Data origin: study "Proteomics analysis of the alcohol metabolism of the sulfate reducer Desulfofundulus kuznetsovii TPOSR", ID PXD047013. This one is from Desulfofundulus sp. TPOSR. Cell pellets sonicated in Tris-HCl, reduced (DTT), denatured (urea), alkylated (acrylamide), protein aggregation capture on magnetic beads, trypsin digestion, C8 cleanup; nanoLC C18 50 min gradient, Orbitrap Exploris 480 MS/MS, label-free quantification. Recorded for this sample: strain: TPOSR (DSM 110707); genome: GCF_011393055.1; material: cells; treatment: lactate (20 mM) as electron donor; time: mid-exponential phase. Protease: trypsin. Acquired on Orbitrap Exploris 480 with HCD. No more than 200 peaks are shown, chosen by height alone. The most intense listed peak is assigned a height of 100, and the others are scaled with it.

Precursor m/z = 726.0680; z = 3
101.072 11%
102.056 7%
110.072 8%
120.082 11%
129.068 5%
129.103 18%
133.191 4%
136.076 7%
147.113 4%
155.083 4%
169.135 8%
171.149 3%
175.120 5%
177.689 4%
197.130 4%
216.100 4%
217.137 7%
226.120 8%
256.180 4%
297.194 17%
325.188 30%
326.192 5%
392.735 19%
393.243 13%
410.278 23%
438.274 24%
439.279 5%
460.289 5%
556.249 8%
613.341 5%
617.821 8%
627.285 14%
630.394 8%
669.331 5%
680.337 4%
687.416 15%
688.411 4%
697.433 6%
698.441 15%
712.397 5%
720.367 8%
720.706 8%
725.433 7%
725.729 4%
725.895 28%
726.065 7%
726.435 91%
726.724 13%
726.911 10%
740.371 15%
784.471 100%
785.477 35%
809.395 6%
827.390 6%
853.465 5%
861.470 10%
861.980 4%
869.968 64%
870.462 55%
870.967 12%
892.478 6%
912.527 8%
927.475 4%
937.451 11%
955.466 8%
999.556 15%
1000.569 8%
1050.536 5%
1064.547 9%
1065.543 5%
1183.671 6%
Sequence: AGPVIPPTMEALSQPGGIATLR - 99%
Mods: none; Formula: C96H162N26O29S; Theoretical neutral mass: 2175.1722 Da; Error: +4.6 ppm; Explained intensity: 57%; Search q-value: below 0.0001; From protein: Putative MFS transporter, AGZA family, xanthine/uracil permease (SAMN02745219_02438, A0A1M6IW57); Position in protein: 158-179; Order taken from the database: A1-G2, P6-E10, G17-I18, A19-L21
Identified fragments: 101.072 = a2, 102.056 = imm E, 129.068 = b2, 155.083 = internal GP, 169.135 = internal PV-28, 175.120 = y1, 197.130 = internal PV, 216.100 = internal SQ, 226.120 = b3, 297.194 = a4, 325.188 = b4, 326.192 = b4 isotope, 392.735 = y8^2+, 410.278 = a5, 438.274 = b5, 439.279 = b5 isotope, 460.289 = y4, 627.285 = internal PPTMEA, 630.394 = y6, 687.416 = y7, 726.065 = parent^3+, 784.471 = y8, 785.477 = y8 isotope, 869.968 = y17^2+, 870.462 = y17^2+ isotope, 870.967 = y17^2+ 2nd isotope, 912.527 = y9, 999.556 = y10, 1064.547 = b11, 1065.543 = b11 isotope, 1183.671 = y12